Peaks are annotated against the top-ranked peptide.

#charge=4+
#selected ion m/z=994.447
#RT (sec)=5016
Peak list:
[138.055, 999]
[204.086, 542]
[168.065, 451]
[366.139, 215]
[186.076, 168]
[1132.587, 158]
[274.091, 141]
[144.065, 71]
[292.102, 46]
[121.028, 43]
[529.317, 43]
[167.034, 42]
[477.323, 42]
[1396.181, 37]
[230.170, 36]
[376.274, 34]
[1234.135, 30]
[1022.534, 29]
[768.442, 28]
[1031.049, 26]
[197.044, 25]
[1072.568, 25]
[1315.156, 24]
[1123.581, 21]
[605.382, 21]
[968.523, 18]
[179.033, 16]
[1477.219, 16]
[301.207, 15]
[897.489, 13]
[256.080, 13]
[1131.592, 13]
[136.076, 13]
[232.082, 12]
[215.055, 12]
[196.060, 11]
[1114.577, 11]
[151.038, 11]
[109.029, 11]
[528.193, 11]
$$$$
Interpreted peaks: y1 +K(tmt) 376.27, y2 +T 477.32, y3 +Q 605.38, y4 +Y 768.44, y5 +E 897.49, y6 +A 968.52, y7 +Y 1131.59, b1 +(tmt)-A 301.21, b3 +LD 529.32, ox HexNAc fragment 138.06, ox HexNAc fragment 144.07, ox HexNAc-2H2O 168.07, ox HexNAc-H2O 186.08, ox HexNAc 204.09, ox NeuAc-H2O 274.09, ox NeuAc 292.10, ox HexHexNAc 366.14, ox Hex2HexNAc 528.19, Y0 2+ 1031.05, Y1 2+ 1132.59, Y2 2+ 1234.14, Y3 2+ 1315.16, Y4 2+ 1396.18, imm. Y 136.08, cleaved tag 230.17
Ranking:
1) (tmt)-ALDN(HexNAc4Hex5NeuAc1)SSLYAEYQTK(tmt) 90%
Calculated mass: 3973.7602 Da | Matched intensity: 91% | Bonds covered: 9 of 13 | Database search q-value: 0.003 | Order not fixed by the main ion series: L2-D3, N4-L7

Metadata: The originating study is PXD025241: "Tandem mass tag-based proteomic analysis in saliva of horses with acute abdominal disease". The biological material was derived from Equus caballus. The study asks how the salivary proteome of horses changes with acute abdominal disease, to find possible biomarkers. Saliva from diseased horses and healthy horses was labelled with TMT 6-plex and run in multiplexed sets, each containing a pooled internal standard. The sample: material: saliva; mixed conditions: acute abdominal disease and healthy horses with pooled internal standard. Proteins were cut into peptides with trypsin. Instrument | Q Exactive Plus.